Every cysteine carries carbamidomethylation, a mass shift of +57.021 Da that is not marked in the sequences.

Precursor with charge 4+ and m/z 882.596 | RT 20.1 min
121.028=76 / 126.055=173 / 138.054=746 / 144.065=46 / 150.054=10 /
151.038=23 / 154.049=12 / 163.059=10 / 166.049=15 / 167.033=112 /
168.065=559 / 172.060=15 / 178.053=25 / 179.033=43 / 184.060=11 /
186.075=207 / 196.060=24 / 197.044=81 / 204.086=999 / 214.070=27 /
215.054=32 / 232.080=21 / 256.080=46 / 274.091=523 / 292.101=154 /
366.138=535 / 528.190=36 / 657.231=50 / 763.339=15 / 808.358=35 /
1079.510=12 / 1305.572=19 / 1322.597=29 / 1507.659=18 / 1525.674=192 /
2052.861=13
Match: not identified
Neutral mass: 3526.355 Da

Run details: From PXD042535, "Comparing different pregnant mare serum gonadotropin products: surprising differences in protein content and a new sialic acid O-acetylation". Species sampled: Equus caballus. Experimental condition: material: pregnant mare serum gonadotropin product; product: company A. Cleavage enzyme: trypsin. The measurements were made on Q Exactive.